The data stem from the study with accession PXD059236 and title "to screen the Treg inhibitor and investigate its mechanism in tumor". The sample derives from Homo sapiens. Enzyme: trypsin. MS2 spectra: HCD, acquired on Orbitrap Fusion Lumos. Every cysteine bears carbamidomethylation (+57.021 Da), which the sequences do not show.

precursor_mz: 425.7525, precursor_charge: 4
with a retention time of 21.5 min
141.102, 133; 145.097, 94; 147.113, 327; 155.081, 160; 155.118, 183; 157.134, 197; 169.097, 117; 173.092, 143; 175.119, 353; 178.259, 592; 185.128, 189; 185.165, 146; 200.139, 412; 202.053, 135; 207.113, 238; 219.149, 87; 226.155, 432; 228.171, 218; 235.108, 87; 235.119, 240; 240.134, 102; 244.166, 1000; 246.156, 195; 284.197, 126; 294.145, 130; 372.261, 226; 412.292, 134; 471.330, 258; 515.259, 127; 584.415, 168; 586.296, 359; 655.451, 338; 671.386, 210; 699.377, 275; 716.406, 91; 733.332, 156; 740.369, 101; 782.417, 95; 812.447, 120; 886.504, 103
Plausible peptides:
* AM[+15.9949]SARAEAIKALVKPK | 90%
Theoretical neutral mass: 1698.9815 Da; Matched intensity: 39%; Cleavages seen: 7 of 15; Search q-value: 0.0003; Protein match: Large ribosomal subunit protein eL29 (RPL29, P47914); Protein positions: 64-79; Measured neutral mass: 1698.981 Da
Marked peaks:
- 147.113: y1
- 155.081: b2-CH4SO
- 226.155: y2-H2O
- 244.166: y2
- 284.197: y5-NH3++
- 372.261: y3
- 412.292: internal KALV
- 471.330: y4
- 584.415: y5
- 655.451: y6
- 733.332: b7
- 740.369: b8-CH4SO